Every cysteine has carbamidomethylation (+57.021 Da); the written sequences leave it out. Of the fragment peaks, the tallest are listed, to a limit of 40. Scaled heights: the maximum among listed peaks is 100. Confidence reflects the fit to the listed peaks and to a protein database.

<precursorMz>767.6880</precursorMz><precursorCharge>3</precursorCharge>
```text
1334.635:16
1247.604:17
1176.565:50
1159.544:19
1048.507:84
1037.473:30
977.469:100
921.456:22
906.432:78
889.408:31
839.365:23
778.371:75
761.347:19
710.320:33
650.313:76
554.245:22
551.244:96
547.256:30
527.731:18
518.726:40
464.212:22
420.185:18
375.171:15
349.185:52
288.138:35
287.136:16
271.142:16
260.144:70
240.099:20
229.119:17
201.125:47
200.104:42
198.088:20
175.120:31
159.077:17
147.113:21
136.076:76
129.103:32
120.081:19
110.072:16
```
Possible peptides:
1) (+43.01)-MLSTAYEQSAQAAQQVSDSSR (prob. 55%)
2) none of these (prob. 45%)
Peak labels:
y1	175.120
y3	349.185
y4	464.212
y5	551.244
y6	650.313
y7	778.371
y8	906.432
y9	977.469
y10	1048.507
y11	1176.565
y12	1247.604
y13	1334.635
b2	288.138
b3	375.171
b5	547.256
b6	710.320
b7	839.365
y7-NH3	761.347
y8-NH3	889.408
y11-NH3	1159.544
a2	260.144
internal-SA	159.077
internal-AQ	200.104
internal-LS	201.125
internal-AQA	271.142
internal-QSA	287.136
imm(Y)	136.076

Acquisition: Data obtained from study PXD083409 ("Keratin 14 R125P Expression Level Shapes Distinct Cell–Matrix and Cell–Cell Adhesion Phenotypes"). Derived from Homo sapiens. Experimental condition: material: integrin adhesion complexes from keratinocytes; time: 72 h culture; extract: DTBP-crosslinked integrin adhesion complex isolation, in-gel trypsin digestion. Cleaved with trypsin. The measurements were made on Q Exactive HF.